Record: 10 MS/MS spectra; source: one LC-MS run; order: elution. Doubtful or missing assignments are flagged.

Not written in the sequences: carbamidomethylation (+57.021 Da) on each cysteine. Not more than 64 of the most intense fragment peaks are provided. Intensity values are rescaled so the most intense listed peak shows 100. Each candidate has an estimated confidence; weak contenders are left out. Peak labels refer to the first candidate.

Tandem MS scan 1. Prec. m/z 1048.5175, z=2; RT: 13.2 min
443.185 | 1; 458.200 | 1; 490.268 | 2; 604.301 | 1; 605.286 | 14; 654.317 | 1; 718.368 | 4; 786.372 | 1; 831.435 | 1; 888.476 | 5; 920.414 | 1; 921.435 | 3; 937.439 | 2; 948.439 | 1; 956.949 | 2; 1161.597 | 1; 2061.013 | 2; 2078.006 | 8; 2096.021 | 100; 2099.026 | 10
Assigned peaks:
- 490.27: y5
- 605.29: y6
- 718.37: y7
- 888.48: y9
- 654.32: b7-H2O
- 2096.02: precursor
Matches:
1) IAANSNTTYSNAGLIN[Deamidated]NTAGK, 0.50
2) IAANSNTTYSNAGLINN[Deamidated]TAGK, 0.10
Measured neutral mass: 2095.020 Da

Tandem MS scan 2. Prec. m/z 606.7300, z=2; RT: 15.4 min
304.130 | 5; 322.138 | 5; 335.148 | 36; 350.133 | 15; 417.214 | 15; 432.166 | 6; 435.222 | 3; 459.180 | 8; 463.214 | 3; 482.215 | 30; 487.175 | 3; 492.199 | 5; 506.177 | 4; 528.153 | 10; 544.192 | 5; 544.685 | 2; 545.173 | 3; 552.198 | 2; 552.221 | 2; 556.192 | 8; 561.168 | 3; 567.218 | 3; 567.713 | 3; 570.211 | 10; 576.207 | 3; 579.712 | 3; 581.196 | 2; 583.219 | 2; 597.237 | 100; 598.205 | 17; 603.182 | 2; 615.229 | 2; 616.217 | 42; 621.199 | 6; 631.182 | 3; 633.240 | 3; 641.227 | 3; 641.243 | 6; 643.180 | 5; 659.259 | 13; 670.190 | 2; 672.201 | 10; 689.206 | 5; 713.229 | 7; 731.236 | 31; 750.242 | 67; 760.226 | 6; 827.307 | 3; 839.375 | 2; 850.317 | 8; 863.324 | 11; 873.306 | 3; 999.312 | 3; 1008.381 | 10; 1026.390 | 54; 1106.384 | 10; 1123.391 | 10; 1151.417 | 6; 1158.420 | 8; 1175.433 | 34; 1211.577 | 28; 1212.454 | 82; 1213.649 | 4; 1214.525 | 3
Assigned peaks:
- 335.15: y2
- 482.22: y3
- 597.24: y4
- 750.24: y5
- 863.32: y6
- 432.17: y6++
- 1026.39: y7
- 350.13: b3
- 463.21: b4
- 616.22: b5
- 731.24: b6
- 1008.38: y7-H2O
- 598.21: b5-H2O
- 713.23: b6-H2O
- 322.14: a3
- 435.22: a4
- 1212.45: precursor
Matches:
1) ADYIEDFCR and an aluminium ion in place of three protons (+23.958 Da), position not fixed by the fragments, 0.90
Protein match: Superoxide dismutase (Amuc_1592, B2ULM5)
Protein positions: 189-197
Measured neutral mass: 1211.445 Da

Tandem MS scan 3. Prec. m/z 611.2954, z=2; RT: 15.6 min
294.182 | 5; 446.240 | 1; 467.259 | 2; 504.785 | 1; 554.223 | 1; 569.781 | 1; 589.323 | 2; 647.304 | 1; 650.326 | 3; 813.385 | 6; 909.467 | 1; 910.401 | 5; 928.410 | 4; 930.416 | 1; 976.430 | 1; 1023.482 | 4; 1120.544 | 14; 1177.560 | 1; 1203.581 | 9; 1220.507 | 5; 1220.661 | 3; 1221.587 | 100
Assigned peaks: no assignments
Matches: no peptide assigned
Measured neutral mass: 1220.576 Da

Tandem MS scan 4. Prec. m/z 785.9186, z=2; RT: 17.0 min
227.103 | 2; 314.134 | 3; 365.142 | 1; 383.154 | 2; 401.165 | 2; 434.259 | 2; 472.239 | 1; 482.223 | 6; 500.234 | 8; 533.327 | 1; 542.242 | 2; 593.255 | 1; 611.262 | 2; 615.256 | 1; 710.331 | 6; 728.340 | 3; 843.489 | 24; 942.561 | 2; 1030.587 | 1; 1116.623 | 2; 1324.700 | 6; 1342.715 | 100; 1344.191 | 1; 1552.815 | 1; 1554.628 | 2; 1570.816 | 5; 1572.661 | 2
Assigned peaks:
- 434.26: y4
- 533.33: y5
- 843.49: y9
- 942.56: y10
- 1116.62: y12
- 1342.72: y14
- 542.24: b5
- 728.34: b7
- 1324.70: y14-H2O
- 611.26: b6-H2O
- 710.33: b7-H2O
- 1570.82: precursor
- 227.10: int(PE)
- 314.13: int(PES)
- 401.17: int(PESS)
- 500.23: int(PESSV)
Matches:
1) DIPESSVPAAAVSSIK, 0.90
Chemical formula: C68H115N17O25
Mass error: -1.5 ppm
Bond coverage: 7 of 15
Protein match: Uncharacterized protein (Amuc_1409, B2UKV9)
Protein positions: 23-38
Measured neutral mass: 1569.823 Da
Termini: one end was not made by the enzyme

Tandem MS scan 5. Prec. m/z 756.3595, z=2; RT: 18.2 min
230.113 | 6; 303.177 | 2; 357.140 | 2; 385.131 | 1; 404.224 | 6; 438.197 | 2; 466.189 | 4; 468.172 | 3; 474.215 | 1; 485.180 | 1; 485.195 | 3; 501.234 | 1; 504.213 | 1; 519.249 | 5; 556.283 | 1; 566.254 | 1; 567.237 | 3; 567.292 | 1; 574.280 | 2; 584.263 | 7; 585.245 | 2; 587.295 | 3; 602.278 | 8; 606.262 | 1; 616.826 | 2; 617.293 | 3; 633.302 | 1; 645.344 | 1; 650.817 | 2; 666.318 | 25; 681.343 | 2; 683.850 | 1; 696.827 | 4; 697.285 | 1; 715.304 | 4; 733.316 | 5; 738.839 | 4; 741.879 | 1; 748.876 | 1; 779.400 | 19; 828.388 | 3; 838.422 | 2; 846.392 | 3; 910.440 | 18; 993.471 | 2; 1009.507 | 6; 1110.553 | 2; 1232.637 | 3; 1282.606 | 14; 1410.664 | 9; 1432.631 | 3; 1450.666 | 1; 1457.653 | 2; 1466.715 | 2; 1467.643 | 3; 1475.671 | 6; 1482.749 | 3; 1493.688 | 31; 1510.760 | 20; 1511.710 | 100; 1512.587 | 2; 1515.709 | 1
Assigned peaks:
- 303.18: y3
- 404.22: y4
- 519.25: y5
- 666.32: y6
- 779.40: y7
- 910.44: y8
- 1009.51: y9
- 1110.55: y10
- 1282.61: y12
- 1410.66: y13
- 230.11: b2
- 602.28: b6
- 733.32: b7
- 846.39: b8
- 993.47: b9
- 501.23: y5-H2O
- 696.83: y13-H2O++
- 385.13: b4-NH3
- 485.20: b5-H2O
- 584.26: b6-H2O
- 585.25: b6-NH3
- 715.30: b7-H2O
- 828.39: b8-H2O
- 574.28: a6
- 1511.71: precursor
Matches:
1) TQN[Deamidated]GTVMIFDTAGR, 0.95
Chemical formula: C63H102N18O23S
Mass error: -2.7 ppm
Bond coverage: 10 of 13
Protein match: Signal recognition particle protein (ffh, B2UPS9)
Protein positions: 179-192
Measured neutral mass: 1510.704 Da

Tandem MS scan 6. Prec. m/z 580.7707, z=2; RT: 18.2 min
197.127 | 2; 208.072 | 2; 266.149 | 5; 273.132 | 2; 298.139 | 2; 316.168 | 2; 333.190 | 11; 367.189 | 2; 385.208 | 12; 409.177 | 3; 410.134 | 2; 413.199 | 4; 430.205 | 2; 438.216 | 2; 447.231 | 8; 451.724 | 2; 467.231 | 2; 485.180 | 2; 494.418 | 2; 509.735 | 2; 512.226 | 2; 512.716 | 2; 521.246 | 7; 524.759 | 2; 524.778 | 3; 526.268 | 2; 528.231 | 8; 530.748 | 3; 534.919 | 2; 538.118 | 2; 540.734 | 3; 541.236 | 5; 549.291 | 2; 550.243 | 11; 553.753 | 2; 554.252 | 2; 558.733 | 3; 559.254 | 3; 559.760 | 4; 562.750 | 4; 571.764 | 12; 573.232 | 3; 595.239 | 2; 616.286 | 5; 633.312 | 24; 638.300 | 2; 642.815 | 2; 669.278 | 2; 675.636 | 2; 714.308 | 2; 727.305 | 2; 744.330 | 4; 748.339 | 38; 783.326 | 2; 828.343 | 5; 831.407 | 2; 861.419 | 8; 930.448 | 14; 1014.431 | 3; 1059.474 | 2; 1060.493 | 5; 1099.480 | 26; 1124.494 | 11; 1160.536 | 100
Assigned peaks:
- 333.19: y2
- 447.23: y3
- 633.31: y4
- 748.34: y5
- 861.42: y6
- 930.45: y7
- 1059.47: y8
- 413.20: b4
- 528.23: b5
- 714.31: b6
- 828.34: b7
- 1014.43: b8
- 316.17: y2-NH3
- 430.21: y3-NH3
- 616.29: y4-NH3
- 521.25: y8-H2O++
- 385.21: a4
- 571.76: precursor-H2O++
- 1160.54: precursor
- 298.14: int(S[Dehydrated]LD)
Matches:
1) TES[Dehydrated]LDWNWK, 0.85
Chemical formula: C54H73N13O16
Mass error: -2.6 ppm
Bond coverage: 8 of 8
Protein match: Glycoside hydrolase family 2 sugar binding (Amuc_0290, B2UMS6)
Protein positions: 30-38
Measured neutral mass: 1159.527 Da

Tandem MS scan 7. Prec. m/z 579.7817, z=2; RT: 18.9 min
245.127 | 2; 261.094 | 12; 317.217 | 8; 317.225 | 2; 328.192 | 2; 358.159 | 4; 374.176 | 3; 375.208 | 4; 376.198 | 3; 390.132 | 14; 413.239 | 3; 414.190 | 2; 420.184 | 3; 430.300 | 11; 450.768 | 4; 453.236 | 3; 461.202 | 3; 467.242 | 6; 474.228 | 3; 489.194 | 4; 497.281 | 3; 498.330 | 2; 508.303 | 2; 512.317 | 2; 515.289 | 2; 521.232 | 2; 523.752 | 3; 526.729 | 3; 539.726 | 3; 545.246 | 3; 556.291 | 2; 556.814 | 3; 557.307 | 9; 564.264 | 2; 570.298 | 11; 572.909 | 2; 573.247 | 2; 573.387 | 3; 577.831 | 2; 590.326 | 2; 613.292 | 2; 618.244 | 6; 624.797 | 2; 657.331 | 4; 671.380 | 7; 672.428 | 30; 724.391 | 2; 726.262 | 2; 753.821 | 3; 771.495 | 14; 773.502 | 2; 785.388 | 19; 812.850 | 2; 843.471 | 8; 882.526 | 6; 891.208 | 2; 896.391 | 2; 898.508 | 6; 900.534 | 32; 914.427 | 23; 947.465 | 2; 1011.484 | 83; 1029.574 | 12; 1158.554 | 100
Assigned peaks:
- 570.30: y4
- 657.33: y5
- 785.39: y7
- 914.43: y8
- 1011.48: y9
- 245.13: b2
- 1158.55: precursor
Matches:
1) FPEGASFFTR, 0.99
Chemical formula: C55H75N13O15
Mass error: -1.5 ppm
Bond coverage: 5 of 9
Protein match: Uncharacterized protein (Amuc_0362, B2UMZ5)
Protein positions: 86-95
Measured neutral mass: 1157.549 Da
Termini: one end was not made by the enzyme

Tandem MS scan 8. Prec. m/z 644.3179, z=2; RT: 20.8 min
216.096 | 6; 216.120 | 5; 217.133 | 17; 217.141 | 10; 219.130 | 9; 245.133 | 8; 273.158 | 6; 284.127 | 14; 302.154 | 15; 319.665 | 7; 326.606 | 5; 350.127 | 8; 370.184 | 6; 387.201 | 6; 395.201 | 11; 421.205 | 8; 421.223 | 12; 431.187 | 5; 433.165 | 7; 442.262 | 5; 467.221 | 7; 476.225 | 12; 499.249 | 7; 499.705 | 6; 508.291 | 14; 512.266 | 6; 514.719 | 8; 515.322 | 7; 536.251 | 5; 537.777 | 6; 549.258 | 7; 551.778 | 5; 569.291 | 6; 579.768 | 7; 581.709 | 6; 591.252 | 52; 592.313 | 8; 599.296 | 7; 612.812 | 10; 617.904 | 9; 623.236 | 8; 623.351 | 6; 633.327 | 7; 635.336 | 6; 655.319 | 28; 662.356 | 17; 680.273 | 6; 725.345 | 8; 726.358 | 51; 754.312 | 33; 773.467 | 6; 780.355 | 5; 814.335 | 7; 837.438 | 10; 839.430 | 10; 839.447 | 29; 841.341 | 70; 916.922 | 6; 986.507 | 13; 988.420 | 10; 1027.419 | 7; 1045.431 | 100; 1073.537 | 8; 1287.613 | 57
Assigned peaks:
- 395.20: y3
- 508.29: y4
- 655.32: y5
- 726.36: y6
- 839.45: y7
- 986.51: y8
- 1073.54: y9
- 633.33: b6
- 780.36: b7
- 662.36: y6-CH4SO
- 431.19: b4-H2O
Matches:
1) VDSFLAM[Oxidation]IYGR, 0.90
Chemical formula: C58H90N14O17S
Mass error: -9.0 ppm
Bond coverage: 7 of 10
Protein match: Outer membrane autotransporter barrel domain protein (Amuc_0687, B2UPY9)
Protein positions: 838-848
Measured neutral mass: 1286.621 Da
Termini: one end was not made by the enzyme

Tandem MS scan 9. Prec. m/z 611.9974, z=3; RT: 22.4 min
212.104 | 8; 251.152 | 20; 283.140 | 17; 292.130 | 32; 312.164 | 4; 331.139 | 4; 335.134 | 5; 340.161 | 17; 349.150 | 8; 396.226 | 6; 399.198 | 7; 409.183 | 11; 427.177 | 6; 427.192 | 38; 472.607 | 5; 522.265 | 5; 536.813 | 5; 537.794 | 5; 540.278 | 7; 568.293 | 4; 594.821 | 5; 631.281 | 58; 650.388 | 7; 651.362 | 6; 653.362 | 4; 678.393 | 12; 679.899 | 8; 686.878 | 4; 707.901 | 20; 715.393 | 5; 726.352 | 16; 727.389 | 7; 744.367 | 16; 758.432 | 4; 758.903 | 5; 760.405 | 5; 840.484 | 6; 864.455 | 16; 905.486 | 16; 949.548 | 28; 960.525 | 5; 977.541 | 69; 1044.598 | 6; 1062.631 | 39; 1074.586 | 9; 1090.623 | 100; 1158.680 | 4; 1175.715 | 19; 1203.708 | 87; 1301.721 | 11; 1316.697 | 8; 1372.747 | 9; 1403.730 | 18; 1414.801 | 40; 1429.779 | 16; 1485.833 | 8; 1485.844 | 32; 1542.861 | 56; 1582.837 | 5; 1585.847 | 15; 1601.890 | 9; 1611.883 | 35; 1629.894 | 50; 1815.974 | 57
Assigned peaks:
- 292.13: y2
- 349.15: y3
- 631.28: y7
- 744.37: y8
- 251.15: b2
- 678.39: b6
- 864.46: b8
- 977.54: b9
- 1090.62: b10
- 1203.71: b11
- 1414.80: b14
- 707.90: b14++
- 1485.84: b15
- 1542.86: b16
- 1629.89: b17
- 331.14: y3-H2O
- 726.35: y8-H2O
- 536.81: b10-H2O++
- 1611.88: b17-H2O
- 949.55: a9
- 1062.63: a10
- 1175.72: a11
- 1601.89: a17
- 212.10: int(PGG)
- 283.14: int(PGGA)
- 340.16: int(PGGAG)
- 427.19: int(PGGAGS)
Matches:
1) LHADKLDALILPGGAGSW, 0.99
Chemical formula: C84H132N22O24
Mass error: -4.4 ppm
Bond coverage: 10 of 17
Protein match: DJ-1 family protein (Amuc_0946, B2UQP3)
Protein positions: 58-75
Measured neutral mass: 1832.970 Da
Termini: one end was not made by the enzyme

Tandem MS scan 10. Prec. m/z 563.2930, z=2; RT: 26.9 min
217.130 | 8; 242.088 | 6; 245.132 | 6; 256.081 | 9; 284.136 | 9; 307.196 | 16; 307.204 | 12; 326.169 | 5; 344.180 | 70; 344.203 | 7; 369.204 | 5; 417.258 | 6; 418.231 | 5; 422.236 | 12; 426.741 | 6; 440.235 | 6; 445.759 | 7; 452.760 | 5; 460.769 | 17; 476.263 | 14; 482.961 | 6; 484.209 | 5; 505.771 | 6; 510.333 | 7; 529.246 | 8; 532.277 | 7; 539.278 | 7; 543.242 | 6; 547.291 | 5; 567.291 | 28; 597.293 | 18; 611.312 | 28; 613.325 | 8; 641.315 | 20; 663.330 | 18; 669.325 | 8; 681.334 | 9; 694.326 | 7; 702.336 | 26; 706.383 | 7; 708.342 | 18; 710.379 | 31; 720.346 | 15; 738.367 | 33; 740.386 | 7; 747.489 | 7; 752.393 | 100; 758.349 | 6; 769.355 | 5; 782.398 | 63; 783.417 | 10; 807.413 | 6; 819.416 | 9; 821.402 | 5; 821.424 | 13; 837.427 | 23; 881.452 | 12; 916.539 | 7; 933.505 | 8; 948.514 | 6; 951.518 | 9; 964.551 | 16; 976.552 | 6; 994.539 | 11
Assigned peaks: no assignments
Matches: unidentified
Measured neutral mass: 1124.571 Da

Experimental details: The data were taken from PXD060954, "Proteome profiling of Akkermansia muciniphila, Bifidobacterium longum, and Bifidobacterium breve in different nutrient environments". The sample derives from Akkermansia muciniphila ATCC BAA-835. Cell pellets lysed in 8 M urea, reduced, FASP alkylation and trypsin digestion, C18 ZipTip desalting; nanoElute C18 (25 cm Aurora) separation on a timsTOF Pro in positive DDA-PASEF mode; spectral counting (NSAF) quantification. Proteins were cut into peptides with trypsin. Instrument of acquisition: timsTOF Pro.